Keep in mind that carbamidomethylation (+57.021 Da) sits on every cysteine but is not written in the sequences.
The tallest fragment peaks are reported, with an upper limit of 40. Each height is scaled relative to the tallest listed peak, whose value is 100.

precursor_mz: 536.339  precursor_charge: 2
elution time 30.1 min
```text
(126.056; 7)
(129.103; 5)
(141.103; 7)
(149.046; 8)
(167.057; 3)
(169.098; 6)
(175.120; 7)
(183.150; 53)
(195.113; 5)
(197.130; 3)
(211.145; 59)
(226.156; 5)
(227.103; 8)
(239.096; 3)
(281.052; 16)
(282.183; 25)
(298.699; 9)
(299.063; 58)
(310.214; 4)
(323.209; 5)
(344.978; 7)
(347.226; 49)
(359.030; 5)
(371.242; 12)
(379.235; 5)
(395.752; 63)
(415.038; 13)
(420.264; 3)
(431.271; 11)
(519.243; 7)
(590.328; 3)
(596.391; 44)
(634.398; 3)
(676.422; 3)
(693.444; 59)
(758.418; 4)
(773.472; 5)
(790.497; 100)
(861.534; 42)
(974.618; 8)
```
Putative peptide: PLAPPPKPVR, confident
Mods: none
Molecular formula: C51H86N14O11
Calculated monoisotopic mass: 1070.6600 Da
Share of listed intensity explained: 79%
Cleavages seen: 7 of 9
Protein: RalBP1-associated Eps domain-containing protein 1 (REPS1, Q96D71)
Protein's organism: Homo sapiens
Observed mass: 1070.663 Da
Annotated peaks: 141.103 = internal AP-28, 169.098 = internal AP, 175.120 = y1, 183.150 = a2, 195.113 = internal PP, 197.130 = internal PV, 211.145 = b2, 226.156 = internal PK, 282.183 = b3, 298.699 = y5(2+), 323.209 = internal PPK, 347.226 = y6(2+), 371.242 = y3, 379.235 = b4, 395.752 = y7(2+), 420.264 = internal PPPK, 431.271 = y8(2+), 596.391 = y5, 676.422 = y6-17, 693.444 = y6, 773.472 = y7-17, 790.497 = y7, 861.534 = y8, 974.618 = y9

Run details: Sample origin: Homo sapiens. Fragmentation by HCD.